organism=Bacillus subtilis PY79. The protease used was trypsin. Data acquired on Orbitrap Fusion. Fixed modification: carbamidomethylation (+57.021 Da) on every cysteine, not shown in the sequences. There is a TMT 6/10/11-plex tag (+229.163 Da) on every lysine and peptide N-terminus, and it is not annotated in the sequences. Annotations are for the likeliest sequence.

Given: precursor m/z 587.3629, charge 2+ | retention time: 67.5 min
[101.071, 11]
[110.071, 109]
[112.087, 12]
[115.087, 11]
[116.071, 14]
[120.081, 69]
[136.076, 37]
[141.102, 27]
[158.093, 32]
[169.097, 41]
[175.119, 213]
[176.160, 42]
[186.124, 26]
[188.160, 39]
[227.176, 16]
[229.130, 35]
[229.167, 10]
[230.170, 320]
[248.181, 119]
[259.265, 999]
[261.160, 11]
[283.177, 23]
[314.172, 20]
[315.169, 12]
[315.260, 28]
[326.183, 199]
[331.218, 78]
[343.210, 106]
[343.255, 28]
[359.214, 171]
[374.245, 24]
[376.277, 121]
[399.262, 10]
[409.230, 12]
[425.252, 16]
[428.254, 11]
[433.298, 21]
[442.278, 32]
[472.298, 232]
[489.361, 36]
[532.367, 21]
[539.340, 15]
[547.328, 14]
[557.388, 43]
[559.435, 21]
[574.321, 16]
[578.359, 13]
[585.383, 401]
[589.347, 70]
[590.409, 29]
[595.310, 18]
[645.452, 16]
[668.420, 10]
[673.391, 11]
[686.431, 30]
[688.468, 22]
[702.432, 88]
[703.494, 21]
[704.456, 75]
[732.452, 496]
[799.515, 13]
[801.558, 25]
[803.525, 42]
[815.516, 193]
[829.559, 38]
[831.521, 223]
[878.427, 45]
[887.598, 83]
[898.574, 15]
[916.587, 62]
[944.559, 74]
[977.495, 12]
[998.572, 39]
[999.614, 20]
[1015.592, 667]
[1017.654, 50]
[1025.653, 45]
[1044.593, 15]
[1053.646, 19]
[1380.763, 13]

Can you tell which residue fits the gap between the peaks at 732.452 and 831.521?
The gap comes to 99.069. The residue that fits is valine (V), residue mass 99.068.

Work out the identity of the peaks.
y1 +R	175.119
y3 +PA	343.210
y4 +V	442.278
y5 +F	589.347
y6 +L	702.432
y7 +L	815.516
b1 +E	359.214
b2 +L	472.298
b3 +L	585.383
b4 +F	732.452
b5 +V	831.521
b7 +PA	999.614
y1-NH3	158.093
y2-NH3	229.130
y3-NH3	326.183
y4-NH3	425.252
a1	331.218
a3	557.388
a4	704.456
a5	803.525
p-H2O++	578.359
int PA-CO	141.102
int PA	169.097
int LL	227.176
int LF	261.160
int LLF	374.245
R-NH3 immonium	112.087
F immonium	120.081
whole tag	230.170

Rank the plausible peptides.
ELLFVPAR, probability 99%

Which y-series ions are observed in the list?
y1, y3, y4, y5, y6 and y7.

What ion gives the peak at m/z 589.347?
The peak at m/z 589.347 comes from y5, that is, the last 5 residues (FVPAR), charge 1+.

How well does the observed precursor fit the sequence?
theoretical_mz=587.3633; error=-0.7 ppm.

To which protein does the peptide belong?
Central glycolytic genes regulator (cggR, O32253), residues 168 to 175.